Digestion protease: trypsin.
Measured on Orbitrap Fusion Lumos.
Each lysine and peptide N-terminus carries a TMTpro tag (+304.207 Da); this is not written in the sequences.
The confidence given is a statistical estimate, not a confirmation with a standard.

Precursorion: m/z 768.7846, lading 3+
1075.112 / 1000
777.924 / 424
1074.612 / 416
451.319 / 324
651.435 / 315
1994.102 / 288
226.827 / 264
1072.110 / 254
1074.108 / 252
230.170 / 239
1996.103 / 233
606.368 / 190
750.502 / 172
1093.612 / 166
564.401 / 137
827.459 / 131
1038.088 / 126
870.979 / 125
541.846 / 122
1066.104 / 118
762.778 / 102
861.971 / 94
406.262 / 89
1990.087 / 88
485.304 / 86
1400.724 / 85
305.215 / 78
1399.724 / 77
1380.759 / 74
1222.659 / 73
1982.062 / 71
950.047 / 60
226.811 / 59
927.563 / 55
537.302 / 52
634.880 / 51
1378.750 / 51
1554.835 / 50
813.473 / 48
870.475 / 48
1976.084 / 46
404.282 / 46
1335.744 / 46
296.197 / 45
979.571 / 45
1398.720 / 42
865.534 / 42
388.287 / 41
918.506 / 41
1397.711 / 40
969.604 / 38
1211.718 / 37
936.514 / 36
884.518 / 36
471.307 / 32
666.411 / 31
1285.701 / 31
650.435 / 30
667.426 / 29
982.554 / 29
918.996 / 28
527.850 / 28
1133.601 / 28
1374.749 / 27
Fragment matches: b9++ = 777.92, y1 = 451.32, y3 = 651.44, b5++ = 606.37, y4 = 750.50, y8 = 1093.61, y2 = 564.40, b10++ = 827.46, b11++ = 870.98, b4++ = 541.85, parent-H2O+++ = 762.78, b11-H2O++ = 861.97, b1 = 406.26, b3++ = 485.30, tag ion = 305.22, y9 = 1222.66, y12++ = 950.05, b2 = 537.30, b6++ = 634.88, b9 = 1554.84, y10 = 1335.74, y6 = 979.57, y5 = 865.53, b12-H2O++ = 918.51, b3 = 969.60, b5 = 1211.72, y11++ = 884.52, b12-NH3++ = 919.00
Plausible peptides:
1. TMKLEGGNDVSLK 0.99
PTMs: only the fixed ones
Share of listed intensity explained: 42%
Stretches of unproven order: none